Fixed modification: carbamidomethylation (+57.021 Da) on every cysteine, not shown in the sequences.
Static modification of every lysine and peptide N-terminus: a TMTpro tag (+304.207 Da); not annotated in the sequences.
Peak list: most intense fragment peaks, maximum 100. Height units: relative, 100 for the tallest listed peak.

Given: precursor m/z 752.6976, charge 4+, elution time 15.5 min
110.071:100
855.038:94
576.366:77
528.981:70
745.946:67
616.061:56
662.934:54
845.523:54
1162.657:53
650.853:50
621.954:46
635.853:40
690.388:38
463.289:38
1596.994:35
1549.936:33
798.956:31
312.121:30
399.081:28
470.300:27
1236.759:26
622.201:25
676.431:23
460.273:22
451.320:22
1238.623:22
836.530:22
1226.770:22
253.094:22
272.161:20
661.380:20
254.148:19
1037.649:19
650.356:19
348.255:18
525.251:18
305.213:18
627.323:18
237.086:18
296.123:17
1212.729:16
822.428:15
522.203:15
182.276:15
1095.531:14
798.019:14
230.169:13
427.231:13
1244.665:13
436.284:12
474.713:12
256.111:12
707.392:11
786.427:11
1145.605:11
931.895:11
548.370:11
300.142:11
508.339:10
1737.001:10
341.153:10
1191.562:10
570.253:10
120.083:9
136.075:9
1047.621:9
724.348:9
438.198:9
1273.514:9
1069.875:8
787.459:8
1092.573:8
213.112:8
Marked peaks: y_1 +K (451.32); y_6^2 (662.93); y_10^2 (855.04); y_11^3 +H (616.06); y_13^2 +LD (1037.65); b_2 +AS (463.29); b_3 +L (576.37); b_5 +PN (787.46); b_7 +FL (1047.62); b_8 +D (1162.66); b_9^2 +H (650.36); b_12^2 +IIA (798.96); b_8-17 (1145.61); a_1 (348.26); a_3 (548.37); internal IAS (272.16); internal PNFLDH (724.35); immonium H (110.07); immonium F (120.08)
ID: ASLPNFLDHIIASVVENKK
Reliability: 99%
Calculated mass: 3006.7688 Da | Matched intensity: 37% | Cleavages seen: 10 of 18 | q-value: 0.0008 | Protein's organism: Homo sapiens | Observed mass: 3006.761 Da | Order taken from the database: A1-S2, P4-N5, I10-A12, V14-K18

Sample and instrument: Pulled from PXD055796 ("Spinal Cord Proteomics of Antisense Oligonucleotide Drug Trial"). Taxon: Homo sapiens. Experimental condition: run type: fraction series; material: spinal cord tissue; extract: high-pH reversed-phase peptide fraction; fraction: 58. Proteolysis: trypsin. Tandem mass spectra were obtained on Orbitrap Astral by means of HCD fragmentation.